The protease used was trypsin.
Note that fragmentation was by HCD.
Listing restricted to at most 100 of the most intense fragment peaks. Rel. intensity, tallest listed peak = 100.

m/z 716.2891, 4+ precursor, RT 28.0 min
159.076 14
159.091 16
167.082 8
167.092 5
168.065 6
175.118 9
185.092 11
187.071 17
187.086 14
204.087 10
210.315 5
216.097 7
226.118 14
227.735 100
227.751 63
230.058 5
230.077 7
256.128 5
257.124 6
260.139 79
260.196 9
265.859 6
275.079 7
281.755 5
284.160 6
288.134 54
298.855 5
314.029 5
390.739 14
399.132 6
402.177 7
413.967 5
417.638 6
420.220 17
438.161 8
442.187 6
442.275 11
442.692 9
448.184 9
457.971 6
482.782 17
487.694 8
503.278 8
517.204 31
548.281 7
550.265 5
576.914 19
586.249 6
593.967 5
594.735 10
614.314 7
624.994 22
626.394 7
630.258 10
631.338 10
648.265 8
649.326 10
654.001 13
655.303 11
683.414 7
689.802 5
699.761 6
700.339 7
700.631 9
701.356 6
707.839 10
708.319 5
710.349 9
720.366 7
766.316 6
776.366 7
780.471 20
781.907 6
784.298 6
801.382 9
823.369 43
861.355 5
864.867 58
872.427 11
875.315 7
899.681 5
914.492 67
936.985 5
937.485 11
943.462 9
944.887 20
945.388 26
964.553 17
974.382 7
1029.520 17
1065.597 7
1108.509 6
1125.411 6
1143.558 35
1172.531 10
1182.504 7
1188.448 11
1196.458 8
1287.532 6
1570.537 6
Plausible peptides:
  C(+57.02)NPGTGQC(+57.02)VC(+57.02)PTGWVGEQC(+57.02)QHC(+57.02)GGR: 0.90
Modifications: carbamidomethylation on C1, carbamidomethylation on C8, carbamidomethylation on C10, carbamidomethylation on C19 and carbamidomethylation on C22
Formula: C112H172N40O39S5
Calculated mass: 2861.1309 Da
Bonds covered: 8 of 24
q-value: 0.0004
Neutral mass: 2861.127 Da
Labelled peaks: {"y1+": 175.118, "y5+": 586.249, "y10+": 1188.448, "y10++": 594.735, "y11+": 1287.532, "y15++": 864.867, "y15+++": 576.914, "y16++": 944.887, "y16+++": 630.258, "b2+": 275.079, "b8+": 875.315, "b9+": 974.382, "immonium W": 159.091, "y16++ isotope": 945.388}